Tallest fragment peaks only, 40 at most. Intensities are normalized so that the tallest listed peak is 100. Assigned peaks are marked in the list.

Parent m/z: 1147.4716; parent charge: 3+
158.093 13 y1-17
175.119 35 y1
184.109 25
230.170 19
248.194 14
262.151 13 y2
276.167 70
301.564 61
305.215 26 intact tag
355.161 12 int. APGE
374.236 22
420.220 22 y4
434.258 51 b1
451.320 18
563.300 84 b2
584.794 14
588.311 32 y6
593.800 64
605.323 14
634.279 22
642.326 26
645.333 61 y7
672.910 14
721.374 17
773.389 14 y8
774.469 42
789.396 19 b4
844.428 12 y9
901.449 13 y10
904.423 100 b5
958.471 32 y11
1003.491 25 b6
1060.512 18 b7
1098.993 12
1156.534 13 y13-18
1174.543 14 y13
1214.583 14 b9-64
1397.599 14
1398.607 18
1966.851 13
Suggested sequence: [TMTpro]-EEPEDVGM[Oxidation]APGEAS[Phospho]QGS[Phospho]DSEGGAQGPASASR, uncertain; else [TMTpro]-EEPEDVGM[Oxidation]APGEAS[Phospho]QGSDS[Phospho]EGGAQGPASASR, outside chance; else [TMTpro]-EEPEDVGM[Oxidation]APGEASQGS[Phospho]DS[Phospho]EGGAQGPASASR, outside chance
Too few site-determining ions to place the modification firmly.
Organism: Mus musculus

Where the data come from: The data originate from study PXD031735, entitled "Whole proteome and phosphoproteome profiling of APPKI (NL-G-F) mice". The specimen is from Mus musculus. The digestion used trypsin. The instrument was Q Exactive HF, and the fragmentation method was HCD.